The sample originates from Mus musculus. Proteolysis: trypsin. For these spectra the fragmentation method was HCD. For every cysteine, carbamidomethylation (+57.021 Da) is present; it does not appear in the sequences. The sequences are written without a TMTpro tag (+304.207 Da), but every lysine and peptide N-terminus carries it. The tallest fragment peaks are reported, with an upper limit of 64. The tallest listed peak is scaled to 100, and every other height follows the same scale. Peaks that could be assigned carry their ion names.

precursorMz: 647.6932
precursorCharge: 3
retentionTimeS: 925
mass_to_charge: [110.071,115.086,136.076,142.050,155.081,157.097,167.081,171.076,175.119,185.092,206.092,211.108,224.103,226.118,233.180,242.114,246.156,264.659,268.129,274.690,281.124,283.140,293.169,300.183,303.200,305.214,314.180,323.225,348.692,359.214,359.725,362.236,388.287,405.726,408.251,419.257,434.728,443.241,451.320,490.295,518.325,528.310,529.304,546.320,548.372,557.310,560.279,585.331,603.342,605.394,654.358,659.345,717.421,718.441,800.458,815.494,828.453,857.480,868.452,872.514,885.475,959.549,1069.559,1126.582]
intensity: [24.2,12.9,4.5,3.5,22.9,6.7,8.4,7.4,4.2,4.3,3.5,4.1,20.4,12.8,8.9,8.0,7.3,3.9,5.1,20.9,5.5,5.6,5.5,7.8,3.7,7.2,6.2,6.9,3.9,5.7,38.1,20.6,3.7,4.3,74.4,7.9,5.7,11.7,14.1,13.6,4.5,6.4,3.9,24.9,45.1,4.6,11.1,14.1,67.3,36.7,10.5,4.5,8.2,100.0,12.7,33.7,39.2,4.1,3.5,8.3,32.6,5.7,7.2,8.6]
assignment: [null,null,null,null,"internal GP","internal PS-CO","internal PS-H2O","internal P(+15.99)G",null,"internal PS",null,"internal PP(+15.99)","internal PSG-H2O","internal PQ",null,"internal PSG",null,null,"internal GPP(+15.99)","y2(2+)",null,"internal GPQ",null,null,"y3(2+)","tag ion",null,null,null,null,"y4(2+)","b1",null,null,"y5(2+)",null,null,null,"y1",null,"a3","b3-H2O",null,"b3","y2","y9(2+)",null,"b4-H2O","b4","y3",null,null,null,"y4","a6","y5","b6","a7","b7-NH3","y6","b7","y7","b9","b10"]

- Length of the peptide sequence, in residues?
  15 residues in total.

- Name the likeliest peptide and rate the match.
  GPSGPQGPSGPP(+15.99)GPK - 90%

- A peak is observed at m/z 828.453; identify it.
  Peak at m/z 828.453, assigned b6: the first 6 residues (GPSGPQ), charge 1+.

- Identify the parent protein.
  Collagen alpha-1(I) chain (Col1a1, P11087), residues 405 to 419.

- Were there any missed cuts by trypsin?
  There are none.